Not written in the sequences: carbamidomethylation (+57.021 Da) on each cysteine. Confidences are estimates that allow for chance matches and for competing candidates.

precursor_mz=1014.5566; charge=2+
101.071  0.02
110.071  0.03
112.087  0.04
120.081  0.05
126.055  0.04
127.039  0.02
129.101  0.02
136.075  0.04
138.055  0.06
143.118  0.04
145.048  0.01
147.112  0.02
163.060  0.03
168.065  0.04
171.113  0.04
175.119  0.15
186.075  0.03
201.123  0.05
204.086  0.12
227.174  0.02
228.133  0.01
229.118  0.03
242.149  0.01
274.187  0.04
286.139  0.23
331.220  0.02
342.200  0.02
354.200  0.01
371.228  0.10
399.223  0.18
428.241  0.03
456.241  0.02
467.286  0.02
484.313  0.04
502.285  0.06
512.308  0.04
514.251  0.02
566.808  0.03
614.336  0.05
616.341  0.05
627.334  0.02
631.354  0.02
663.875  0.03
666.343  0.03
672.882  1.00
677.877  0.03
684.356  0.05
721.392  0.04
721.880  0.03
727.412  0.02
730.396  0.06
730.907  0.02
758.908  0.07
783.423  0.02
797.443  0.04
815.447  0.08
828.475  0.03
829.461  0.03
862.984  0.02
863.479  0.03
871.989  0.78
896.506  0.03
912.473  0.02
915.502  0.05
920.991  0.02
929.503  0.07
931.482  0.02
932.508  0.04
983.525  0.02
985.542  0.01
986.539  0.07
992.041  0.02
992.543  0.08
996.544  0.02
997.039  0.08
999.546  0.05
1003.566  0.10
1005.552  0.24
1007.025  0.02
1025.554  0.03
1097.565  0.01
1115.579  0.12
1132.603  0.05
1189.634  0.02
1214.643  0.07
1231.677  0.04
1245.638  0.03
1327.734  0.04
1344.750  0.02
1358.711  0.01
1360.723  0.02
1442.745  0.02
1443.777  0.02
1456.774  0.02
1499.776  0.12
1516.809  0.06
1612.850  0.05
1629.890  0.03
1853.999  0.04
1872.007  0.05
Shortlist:
1) GIDILGDLVEASTLSVNRR (prob. 99%)
PTMs: none; Mass error: -1.2 ppm; Intensity explained: 78%; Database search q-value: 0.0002; Measured neutral mass: 2027.099 Da
Fragment assignments: {"672.882": "y12++", "871.989": "y16++", "1005.552": "parent-H2O++", "286.139": "b3", "399.223": "b4", "175.119": "y1", "1499.776": "y14-NH3", "1115.579": "y10-NH3", "371.228": "a4", "1003.566": "y9", "815.447": "y15++", "1214.643": "y11-NH3", "986.539": "y9-NH3", "929.503": "y17++", "758.908": "y14++", "502.285": "y9++", "1516.809": "y14", "730.396": "y13++", "684.356": "b7", "1612.850": "y15-NH3", "201.123": "LS internal", "614.336": "y5-NH3", "1132.603": "y10", "915.502": "y8-NH3", "616.341": "y11++", "797.443": "b8", "112.087": "imm. R-NH3", "512.308": "b5", "1327.734": "y12-NH3", "1231.677": "y11", "1853.999": "b18", "721.392": "y13-H2O++", "171.113": "b2", "484.313": "a5", "143.118": "a2", "663.875": "y12-H2O++", "863.479": "y16-NH3++", "666.343": "b7-H2O", "1025.554": "b10", "896.506": "b9", "721.880": "y13-NH3++", "566.808": "y10++", "428.241": "y3-NH3", "828.475": "y7-NH3", "229.118": "ID internal", "1629.890": "y15", "1344.750": "y12", "1442.745": "y13-NH3", "920.991": "y17-NH3++", "862.984": "y16-H2O++", "342.200": "IDI internal", "331.220": "y2", "727.412": "y6-NH3", "227.174": "IL internal", "985.542": "y9-H2O"}

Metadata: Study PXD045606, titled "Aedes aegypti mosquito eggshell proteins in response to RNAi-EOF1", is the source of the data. Taxon: Aedes aegypti aegypti. Recorded for this sample: material: eggshell from mature ovarian follicles; extract: 6 M guanidine hydrochloride extraction, gel band; time: 4 days after blood meal. Cleavage enzyme: trypsin. Mass spectrometer: Q Exactive Plus.